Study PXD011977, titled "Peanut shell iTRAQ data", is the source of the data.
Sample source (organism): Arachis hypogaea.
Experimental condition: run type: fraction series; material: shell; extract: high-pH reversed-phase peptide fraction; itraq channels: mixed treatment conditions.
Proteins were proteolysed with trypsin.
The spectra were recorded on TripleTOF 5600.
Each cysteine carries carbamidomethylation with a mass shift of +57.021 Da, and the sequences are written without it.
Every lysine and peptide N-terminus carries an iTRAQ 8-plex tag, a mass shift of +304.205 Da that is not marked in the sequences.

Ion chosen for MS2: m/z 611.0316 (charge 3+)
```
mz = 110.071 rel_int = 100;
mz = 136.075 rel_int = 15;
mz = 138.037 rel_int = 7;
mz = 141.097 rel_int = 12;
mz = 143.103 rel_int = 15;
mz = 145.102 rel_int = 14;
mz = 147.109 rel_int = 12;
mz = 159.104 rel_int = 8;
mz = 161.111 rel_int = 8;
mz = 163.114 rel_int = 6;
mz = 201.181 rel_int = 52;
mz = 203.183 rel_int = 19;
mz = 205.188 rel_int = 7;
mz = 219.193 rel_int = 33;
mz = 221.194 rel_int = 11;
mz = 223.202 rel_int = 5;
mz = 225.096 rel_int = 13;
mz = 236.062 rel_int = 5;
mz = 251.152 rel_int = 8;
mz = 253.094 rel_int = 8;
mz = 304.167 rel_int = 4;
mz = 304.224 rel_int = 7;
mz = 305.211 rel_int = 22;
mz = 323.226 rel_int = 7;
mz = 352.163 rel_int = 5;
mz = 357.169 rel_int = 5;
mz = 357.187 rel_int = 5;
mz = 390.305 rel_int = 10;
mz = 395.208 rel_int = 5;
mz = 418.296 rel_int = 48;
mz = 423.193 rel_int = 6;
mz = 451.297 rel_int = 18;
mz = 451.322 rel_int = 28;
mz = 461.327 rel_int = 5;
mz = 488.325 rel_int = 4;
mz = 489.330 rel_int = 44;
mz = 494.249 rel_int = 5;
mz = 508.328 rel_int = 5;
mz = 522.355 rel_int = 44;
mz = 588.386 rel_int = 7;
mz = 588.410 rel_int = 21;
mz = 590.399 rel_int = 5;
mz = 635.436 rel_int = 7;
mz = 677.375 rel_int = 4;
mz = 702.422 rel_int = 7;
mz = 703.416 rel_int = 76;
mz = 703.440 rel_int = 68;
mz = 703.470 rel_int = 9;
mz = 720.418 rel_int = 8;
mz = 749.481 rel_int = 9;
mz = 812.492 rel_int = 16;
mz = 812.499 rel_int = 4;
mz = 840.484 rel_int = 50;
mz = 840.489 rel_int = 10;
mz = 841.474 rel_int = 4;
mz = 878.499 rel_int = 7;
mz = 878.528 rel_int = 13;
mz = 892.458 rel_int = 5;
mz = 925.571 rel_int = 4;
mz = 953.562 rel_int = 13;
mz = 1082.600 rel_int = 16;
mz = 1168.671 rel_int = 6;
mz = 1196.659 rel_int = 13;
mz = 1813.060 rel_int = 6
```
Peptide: IAVDHLENIAK
Confidence: 0.99
Mods: only the fixed ones; Theoretical neutral mass: 1830.0825 Da; Share of listed intensity explained: 51%; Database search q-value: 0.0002; Observed mass: 1830.073 Da
Annotation:
110.071  imm. H
225.096  int(DH-CO)
251.152  int(HL)
253.094  int(DH)
305.211  tag ion
352.163  int(VDH)
390.305  a1+
418.296  b1+
451.322  y1+
489.330  b2+
522.355  y2+
588.410  b3+
635.436  y3+
703.440  b4+
749.481  y4+
812.492  a5+
840.489  b5+
878.528  y5+
925.571  a6+
953.562  b6+
1082.600  b7+
1196.659  b8+